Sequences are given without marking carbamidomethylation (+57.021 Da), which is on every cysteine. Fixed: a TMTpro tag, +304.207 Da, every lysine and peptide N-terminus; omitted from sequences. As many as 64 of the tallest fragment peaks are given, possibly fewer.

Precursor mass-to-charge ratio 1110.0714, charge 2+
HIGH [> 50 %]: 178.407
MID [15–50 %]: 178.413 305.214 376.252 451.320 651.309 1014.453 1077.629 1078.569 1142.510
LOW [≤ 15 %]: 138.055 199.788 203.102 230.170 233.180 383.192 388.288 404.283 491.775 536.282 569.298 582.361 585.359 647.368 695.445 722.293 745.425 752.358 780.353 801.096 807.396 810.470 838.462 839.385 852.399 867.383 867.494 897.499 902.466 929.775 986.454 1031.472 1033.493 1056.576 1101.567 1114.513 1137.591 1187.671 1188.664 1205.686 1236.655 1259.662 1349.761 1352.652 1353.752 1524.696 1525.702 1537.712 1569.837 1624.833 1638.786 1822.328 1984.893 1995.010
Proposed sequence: ACDESFQPLGDIMK
Confidence: almost certain
PTMs: only the fixed ones; Mass error: +1.0 ppm; Matched intensity: 49%; Species: Homo sapiens; Observed mass: 2218.128 Da
Interpreted peaks: 451.320 is y1; 582.361 is y2; 695.445 is y3; 810.470 is y4; 867.494 is y5; 1077.629 is y7; 1205.686 is y8; 376.252 is b1; 536.282 is b2; 651.309 is b3; 780.353 is b4; 867.383 is b5; 1014.453 is b6; 1142.510 is b7; 1352.652 is b9; 1524.696 is b11; 1187.671 is y8-H2O; 1188.664 is y8-NH3; 752.358 is a4; 839.385 is a5; 986.454 is a6; 1114.513 is a7; 383.192 is internal PLGD; 305.214 is tag ion; 1525.702 is b11 iso1

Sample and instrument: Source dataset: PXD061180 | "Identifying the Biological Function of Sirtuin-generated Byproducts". Source organism: Homo sapiens. The sample: strain: HCT116; material: cell lysate; extract: soluble fraction after 48-58 °C heat gradient; multiplexed treatments: water control, O-acetyl-ADP-ribose, ADP-ribose, nicotinamide, NAD, AMP (1 mM each). The peptides come from proteins digested with trypsin. Instrument = Orbitrap Fusion Lumos; fragmentation = HCD.